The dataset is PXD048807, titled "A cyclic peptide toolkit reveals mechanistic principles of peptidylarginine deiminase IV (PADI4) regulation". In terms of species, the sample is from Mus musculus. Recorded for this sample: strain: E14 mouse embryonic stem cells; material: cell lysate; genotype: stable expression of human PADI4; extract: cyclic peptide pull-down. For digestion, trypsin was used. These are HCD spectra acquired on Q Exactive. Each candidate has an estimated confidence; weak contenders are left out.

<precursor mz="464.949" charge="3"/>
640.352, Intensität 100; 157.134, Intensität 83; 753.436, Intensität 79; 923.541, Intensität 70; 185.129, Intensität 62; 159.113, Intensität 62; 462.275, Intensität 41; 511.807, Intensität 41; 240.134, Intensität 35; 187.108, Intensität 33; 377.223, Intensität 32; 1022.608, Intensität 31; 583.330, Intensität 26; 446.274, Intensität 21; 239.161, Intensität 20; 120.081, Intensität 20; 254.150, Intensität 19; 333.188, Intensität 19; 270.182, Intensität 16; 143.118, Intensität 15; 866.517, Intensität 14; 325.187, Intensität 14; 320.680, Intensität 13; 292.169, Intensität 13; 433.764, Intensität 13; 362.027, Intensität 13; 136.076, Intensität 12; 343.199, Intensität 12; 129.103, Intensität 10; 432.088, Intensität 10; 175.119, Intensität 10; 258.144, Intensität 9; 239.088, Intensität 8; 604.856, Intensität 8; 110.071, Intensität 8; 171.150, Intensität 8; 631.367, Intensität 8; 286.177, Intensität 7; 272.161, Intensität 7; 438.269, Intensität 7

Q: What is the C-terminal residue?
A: It is arginine (R).

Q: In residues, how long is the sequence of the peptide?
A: It has 14 residues.

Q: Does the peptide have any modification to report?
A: No, none to report.

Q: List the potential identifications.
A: IASVVGILGHLASR (prob. 99%)

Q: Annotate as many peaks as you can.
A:
m/z 175.119: y1
m/z 333.188: y3
m/z 446.274: y4
m/z 583.330: y5
m/z 292.169: y5++
m/z 640.352: y6
m/z 320.680: y6++
m/z 753.436: y7
m/z 377.223: y7++
m/z 866.517: y8
m/z 433.764: y8++
m/z 923.541: y9
m/z 462.275: y9++
m/z 1022.608: y10
m/z 511.807: y10++
m/z 604.856: y12++
m/z 185.129: b2
m/z 272.161: b3
m/z 631.367: y13-H2O++
m/z 254.150: b3-H2O
m/z 157.134: a2
m/z 159.113: internal SV-CO
m/z 187.108: internal SV
m/z 240.134: internal ASV-H2O
m/z 258.144: internal ASV
m/z 270.182: internal VGI
m/z 286.177: internal SVV
m/z 343.199: internal SVVG
m/z 110.071: imm H